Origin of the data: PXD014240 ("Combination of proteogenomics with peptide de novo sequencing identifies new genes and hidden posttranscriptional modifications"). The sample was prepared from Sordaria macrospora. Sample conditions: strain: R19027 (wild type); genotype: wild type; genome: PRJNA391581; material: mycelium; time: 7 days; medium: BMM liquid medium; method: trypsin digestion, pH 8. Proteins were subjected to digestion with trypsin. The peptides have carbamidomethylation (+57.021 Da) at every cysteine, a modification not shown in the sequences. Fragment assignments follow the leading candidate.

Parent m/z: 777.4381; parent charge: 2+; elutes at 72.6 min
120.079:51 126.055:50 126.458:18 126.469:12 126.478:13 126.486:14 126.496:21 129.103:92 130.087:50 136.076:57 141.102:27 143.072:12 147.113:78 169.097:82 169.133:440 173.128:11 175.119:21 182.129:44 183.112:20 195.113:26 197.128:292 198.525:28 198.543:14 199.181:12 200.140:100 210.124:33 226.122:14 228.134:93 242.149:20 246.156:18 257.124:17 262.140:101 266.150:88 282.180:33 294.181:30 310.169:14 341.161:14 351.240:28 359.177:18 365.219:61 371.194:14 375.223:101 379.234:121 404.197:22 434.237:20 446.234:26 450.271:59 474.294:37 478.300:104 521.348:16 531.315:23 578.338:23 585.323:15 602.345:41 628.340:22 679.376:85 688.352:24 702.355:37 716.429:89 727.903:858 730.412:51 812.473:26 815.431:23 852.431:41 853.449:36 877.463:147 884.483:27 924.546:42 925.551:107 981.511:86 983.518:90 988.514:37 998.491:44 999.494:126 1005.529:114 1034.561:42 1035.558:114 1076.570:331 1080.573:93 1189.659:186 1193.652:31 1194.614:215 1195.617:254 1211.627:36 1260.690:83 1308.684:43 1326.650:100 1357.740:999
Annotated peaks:
m/z 147.113: y1
m/z 262.140: y2
m/z 375.223: y3
m/z 474.294: y4
m/z 602.345: y5
m/z 730.412: y6
m/z 877.463: y7
m/z 1005.529: y8
m/z 1076.570: y9
m/z 1189.659: y10
m/z 1260.690: y11
m/z 1357.740: y12
m/z 679.376: y12++
m/z 727.903: y13++
m/z 197.128: b2
m/z 294.181: b3
m/z 365.219: b4
m/z 478.300: b5
m/z 1080.573: b10
m/z 129.103: y1-H2O
m/z 130.087: y1-NH3
m/z 585.323: y5-NH3
m/z 988.514: y8-NH3
m/z 169.133: a2
m/z 141.102: internal PA-CO
m/z 169.097: internal PA
m/z 195.113: internal PP
m/z 257.124: internal QQ
m/z 266.150: internal PPA
m/z 282.180: internal PAI
m/z 379.234: internal PPAI
m/z 450.271: internal PPAIA
m/z 628.340: internal PAIAQF
m/z 120.079: imm F
Best candidate: VPPAIAQFQQVLDK
Est. probability: 99%
Mods: none; Cleavages seen: 13 of 13; Protein's organism: Sordaria macrospora; Neutral mass: 1552.862 Da
Further peaks fit a co-eluting peptide: QVMPVFYLEAEAR (2+), giving y1 175.119, b2 228.134, y2 246.156, b3 359.177, y4 446.234, y8 998.491, y10 1194.614